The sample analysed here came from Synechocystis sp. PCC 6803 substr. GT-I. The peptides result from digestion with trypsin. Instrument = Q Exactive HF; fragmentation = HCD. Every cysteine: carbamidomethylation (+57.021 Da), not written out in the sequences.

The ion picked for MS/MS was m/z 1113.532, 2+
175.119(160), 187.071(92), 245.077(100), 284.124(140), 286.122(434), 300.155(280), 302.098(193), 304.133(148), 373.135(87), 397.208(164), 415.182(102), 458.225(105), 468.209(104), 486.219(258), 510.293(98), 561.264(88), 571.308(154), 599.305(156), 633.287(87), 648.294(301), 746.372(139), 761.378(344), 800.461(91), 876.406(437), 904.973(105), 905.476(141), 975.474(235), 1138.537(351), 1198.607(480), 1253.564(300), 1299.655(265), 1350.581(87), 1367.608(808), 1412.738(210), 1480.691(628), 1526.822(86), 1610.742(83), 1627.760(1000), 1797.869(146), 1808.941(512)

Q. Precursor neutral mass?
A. 2225.049 Da, i.e. (m/z − 1.00728) × 2.

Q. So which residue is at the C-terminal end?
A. Arginine (R).

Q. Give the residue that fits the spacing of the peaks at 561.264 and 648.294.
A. Here the gap is 87.030, a match for serine (S) with its residue mass of 87.032.

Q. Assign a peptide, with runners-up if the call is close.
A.
- LADEGIFLNDYVDLSQEER	almost certain

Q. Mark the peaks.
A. y1 at 175.119; y4 at 561.264; y5 at 648.294; y6 at 761.378; y7 at 876.406; y8 at 975.474; y9 at 1138.537; y10 at 1253.564; y11 at 1367.608; y12 at 1480.691; y13 at 1627.760; y15 at 1797.869; b3 at 300.155; b5 at 486.219; b6 at 599.305; b7 at 746.372; y11-NH3 at 1350.581; y13-NH3 at 1610.742; b5-H2O at 468.209; a5 at 458.225; a6 at 571.308; internal AD at 187.071; internal DE at 245.077; internal DEG at 302.098; internal ADEG at 373.135; internal DEGI at 415.182